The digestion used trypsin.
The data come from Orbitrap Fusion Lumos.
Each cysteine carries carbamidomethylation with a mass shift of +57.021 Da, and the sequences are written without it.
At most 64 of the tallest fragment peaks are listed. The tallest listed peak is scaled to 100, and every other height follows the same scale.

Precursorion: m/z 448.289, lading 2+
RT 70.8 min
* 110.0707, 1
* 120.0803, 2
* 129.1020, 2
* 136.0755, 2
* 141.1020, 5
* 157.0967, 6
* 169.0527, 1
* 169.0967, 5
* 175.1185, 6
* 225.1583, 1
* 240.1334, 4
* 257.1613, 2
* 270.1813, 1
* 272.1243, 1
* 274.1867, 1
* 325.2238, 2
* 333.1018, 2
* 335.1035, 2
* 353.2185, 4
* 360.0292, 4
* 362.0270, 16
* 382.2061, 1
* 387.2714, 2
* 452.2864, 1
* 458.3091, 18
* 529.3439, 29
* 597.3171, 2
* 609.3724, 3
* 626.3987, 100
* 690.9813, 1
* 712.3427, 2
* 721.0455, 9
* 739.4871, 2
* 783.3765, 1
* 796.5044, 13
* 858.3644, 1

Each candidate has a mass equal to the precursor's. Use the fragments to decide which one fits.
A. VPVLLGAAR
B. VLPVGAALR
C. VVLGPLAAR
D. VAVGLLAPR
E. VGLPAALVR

Answer: E

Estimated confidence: 0.99
Fragment ions:
m/z 175.1185: y1
m/z 274.1867: y2
m/z 387.2714: y3
m/z 458.3091: y4
m/z 529.3439: y5
m/z 626.3987: y6
m/z 739.4871: y7
m/z 796.5044: y8
m/z 157.0967: b2
m/z 270.1813: b3
m/z 257.1613: y2-NH3
m/z 609.3724: y6-NH3
m/z 129.1020: a2
m/z 141.1020: PA-CO internal
m/z 169.0967: PA internal
m/z 240.1334: PAA internal
m/z 353.2185: LPAA internal
m/z 452.2864: PAALV internal